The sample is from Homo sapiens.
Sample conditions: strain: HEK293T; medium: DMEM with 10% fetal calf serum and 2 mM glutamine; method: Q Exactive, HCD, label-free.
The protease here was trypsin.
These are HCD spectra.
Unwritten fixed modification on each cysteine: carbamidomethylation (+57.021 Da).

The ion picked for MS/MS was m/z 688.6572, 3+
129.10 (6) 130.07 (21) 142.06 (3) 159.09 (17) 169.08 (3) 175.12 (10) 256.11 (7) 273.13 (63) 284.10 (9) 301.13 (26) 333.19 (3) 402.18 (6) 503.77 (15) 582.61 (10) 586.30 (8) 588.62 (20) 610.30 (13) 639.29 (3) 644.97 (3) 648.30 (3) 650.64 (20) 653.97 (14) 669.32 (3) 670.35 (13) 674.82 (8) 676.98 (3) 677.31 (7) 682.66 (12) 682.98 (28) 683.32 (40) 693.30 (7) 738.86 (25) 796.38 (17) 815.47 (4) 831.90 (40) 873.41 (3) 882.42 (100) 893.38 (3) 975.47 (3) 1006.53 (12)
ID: NWTADKEGLRAEACESAR (0.99)
Molecular formula: C84H134N28O31S; Monoisotopic mass: 2062.9491 Da; Cleavages seen: 11 of 17; Source protein: Protein KRBA1 (KRBA1, A5PL33); Protein positions: 536-553
Peak assignments:
175.12  y1
333.19  y3
693.30  y6
893.38  y8
610.30  y11++
674.82  y12++
738.86  y13++
796.38  y14++
831.90  y15++
882.42  y16++
588.62  y16+++
975.47  y17++
650.64  y17+++
301.13  b2
402.18  b3
586.30  b10++
873.41  y16-H2O++
284.10  b2-NH3
273.13  a2
682.66  p-H2O+++
682.98  p-NH3+++
159.09  immonium W
683.32  p-NH3+++ isotope